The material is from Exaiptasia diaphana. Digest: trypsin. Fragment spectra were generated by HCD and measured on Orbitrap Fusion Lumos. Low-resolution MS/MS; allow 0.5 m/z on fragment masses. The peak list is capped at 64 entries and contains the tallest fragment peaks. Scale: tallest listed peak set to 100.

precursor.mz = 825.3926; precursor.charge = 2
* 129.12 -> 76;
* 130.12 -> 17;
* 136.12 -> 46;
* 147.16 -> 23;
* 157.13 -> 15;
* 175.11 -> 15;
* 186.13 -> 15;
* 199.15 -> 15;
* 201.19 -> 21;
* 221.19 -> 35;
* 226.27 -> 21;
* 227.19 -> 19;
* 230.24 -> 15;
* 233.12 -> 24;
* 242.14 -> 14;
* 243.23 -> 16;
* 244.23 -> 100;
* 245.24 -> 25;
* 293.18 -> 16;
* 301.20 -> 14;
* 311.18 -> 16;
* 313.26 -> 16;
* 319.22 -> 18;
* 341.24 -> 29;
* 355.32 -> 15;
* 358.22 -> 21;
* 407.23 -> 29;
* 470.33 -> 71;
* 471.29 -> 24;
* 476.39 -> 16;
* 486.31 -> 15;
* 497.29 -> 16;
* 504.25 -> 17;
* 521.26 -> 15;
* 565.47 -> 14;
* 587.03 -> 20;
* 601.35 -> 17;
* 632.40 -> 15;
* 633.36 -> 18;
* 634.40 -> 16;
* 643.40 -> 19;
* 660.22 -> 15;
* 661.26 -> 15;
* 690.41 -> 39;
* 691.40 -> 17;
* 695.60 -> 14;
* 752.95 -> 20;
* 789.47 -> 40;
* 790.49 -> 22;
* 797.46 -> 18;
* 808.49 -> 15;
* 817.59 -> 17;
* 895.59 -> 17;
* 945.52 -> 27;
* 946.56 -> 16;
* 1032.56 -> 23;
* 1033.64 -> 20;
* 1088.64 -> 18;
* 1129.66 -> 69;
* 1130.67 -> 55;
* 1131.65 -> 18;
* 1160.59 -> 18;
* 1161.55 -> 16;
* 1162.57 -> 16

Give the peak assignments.
129.12 = y1-H2O+, 147.16 = y1+, 221.19 = b2+, 226.27 = y2-H2O+, 244.23 = y2+, 407.23 = b4+, 470.33 = y4+, 471.29 = y4+ 13C, 504.25 = b5-NH3+, 521.26 = b5+, 565.47 = y11++, 601.35 = b6-NH3+, 633.36 = y5+, 690.41 = y6+, 691.40 = y6+ 13C, 789.47 = y7+, 790.49 = y7+ 13C, 945.52 = y9+, 946.56 = y9+ 13C, 1032.56 = y10+, 1129.66 = y11+, 1130.67 = y11+ 13C, 1162.57 = b12-H2O+

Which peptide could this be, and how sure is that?
YGADNPSGVVGYPEPK
Probability correct: 99%